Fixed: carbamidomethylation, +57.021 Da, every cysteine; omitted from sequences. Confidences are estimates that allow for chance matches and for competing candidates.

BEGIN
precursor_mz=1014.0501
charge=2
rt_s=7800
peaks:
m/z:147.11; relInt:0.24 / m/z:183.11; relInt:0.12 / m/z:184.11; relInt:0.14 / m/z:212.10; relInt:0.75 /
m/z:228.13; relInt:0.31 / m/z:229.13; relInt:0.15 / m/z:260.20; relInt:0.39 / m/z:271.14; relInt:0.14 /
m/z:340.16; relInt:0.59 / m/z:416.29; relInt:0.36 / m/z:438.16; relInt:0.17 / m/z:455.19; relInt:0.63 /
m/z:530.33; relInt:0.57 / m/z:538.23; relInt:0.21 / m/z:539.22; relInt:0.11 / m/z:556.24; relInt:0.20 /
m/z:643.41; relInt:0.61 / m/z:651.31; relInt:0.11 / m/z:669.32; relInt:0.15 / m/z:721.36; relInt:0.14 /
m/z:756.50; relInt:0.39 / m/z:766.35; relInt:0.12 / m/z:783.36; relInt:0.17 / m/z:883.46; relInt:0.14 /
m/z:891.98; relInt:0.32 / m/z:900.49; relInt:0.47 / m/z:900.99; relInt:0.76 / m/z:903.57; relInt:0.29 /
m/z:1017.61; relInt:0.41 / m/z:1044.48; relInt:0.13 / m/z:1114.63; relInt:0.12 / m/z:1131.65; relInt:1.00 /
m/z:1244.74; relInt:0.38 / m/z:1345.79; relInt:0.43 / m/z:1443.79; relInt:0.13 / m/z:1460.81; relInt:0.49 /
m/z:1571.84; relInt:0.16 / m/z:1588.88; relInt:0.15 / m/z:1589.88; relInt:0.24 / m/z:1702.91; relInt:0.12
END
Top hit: LNPNQDTINNFLLNGVIK
P(correct): 99%
Modified residues: none
Precursor error: +0.4 ppm
Explained intensity: 90%
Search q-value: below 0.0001
Protein: Uncharacterized protein (B9G79_12825, A0A1Z3NAB2)
Residues: 91-108
Taxon: Bdellovibrio bacteriovorus
Neutral mass: 2026.086 Da
Peak identities: 147.11 is y1+, 184.11 is internal NP-CO, 212.10 is internal NP, 228.13 is b2+, 260.20 is y2+, 271.14 is internal NGV, 340.16 is internal PNQ, 416.29 is y4+, 455.19 is internal PNQD, 530.33 is y5+, 556.24 is internal PNQDT, 643.41 is y6+, 669.32 is internal PNQDTI, 756.50 is y7+, 766.35 is b7-NH3+, 783.36 is b7+, 891.98 is y16-NH3++, 900.49 is y16++, 900.99 is y16++ isotope, 903.57 is y8+, 1017.61 is y9+, 1114.63 is y10-NH3+, 1131.65 is y10+, 1244.74 is y11+, 1345.79 is y12+, 1443.79 is y13-NH3+, 1460.81 is y13+, 1571.84 is y14-NH3+, 1588.88 is y14+, 1589.88 is y14+ isotope, 1702.91 is y15+

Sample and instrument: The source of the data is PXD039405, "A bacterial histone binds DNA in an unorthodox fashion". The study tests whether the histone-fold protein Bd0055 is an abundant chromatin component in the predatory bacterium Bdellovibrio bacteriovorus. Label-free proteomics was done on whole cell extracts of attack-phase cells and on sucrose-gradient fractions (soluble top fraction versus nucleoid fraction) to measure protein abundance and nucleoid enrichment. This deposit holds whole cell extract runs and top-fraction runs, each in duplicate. Sample conditions: organism: Bdellovibrio bacteriovorus; material: cells; extract: whole cell extract; method: Q Exactive, HCD, 120 min gradient. Proteolysis: trypsin. How were the ions fragmented? By HCD.